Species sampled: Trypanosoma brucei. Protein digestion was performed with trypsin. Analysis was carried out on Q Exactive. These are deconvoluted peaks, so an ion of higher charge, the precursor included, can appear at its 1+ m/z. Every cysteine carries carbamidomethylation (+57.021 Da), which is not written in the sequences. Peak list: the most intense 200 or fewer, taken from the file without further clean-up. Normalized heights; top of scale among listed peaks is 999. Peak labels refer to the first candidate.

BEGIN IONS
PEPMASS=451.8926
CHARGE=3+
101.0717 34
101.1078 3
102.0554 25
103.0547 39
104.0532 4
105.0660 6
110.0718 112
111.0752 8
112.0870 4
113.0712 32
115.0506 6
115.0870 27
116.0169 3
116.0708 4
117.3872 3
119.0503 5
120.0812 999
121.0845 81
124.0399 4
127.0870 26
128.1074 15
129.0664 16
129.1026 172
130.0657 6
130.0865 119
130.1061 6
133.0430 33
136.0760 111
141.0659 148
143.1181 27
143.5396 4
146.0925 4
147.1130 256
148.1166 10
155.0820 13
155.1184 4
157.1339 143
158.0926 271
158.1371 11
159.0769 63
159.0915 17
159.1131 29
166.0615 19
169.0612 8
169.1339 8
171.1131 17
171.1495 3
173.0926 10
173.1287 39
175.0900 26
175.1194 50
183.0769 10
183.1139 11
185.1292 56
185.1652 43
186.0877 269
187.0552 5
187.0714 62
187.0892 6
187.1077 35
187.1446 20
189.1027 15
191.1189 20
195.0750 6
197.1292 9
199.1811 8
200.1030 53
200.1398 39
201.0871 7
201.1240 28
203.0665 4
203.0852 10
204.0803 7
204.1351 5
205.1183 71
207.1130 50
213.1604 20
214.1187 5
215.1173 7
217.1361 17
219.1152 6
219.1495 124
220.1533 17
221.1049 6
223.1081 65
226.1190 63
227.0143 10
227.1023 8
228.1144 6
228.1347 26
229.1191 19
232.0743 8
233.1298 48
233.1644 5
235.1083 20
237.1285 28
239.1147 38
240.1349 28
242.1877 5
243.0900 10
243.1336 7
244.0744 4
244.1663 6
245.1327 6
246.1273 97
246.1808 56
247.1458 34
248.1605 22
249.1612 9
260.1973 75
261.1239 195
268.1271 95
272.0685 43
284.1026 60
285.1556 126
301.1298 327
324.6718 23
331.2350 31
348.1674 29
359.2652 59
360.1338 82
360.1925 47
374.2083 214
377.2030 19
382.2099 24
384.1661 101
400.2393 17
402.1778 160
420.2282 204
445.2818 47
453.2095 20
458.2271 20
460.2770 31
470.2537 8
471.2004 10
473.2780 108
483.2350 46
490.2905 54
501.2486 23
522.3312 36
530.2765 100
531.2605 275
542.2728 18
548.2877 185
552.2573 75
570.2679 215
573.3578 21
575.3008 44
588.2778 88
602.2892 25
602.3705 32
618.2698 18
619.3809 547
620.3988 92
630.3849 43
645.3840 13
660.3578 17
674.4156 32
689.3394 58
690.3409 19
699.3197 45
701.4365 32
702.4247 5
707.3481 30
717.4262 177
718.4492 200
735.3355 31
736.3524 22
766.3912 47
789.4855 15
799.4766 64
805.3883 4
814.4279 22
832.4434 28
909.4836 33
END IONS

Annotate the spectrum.
101.07 Q immonium
101.11 K immonium
110.07 H immonium
111.08 H immonium isotope
120.08 F immonium
121.08 F immonium isotope
129.10 y1-H2O
130.09 y1-NH3
130.11 y1-H2O isotope
133.04 C(cam) immonium
136.08 Y immonium
147.11 y1
148.12 y1 isotope
242.19 y2-H2O
260.20 y2
301.13 b2
360.13 internal AQC
384.17 b3-H2O
402.18 b3
420.23 y3
483.24 b4-H2O
501.25 b4
530.28 y4-H2O
531.26 y4-NH3
548.29 y4
570.27 b5-H2O
588.28 b5
766.39 y6

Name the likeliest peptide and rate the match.
YHTVSFAQCIK (0.99)

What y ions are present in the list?
y1, y2, y3, y4 and y6.

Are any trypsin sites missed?
No.

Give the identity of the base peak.
m/z 120.0812 = F immonium; the immonium ion of phenylalanine.

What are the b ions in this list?
b2, b3, b4 and b5.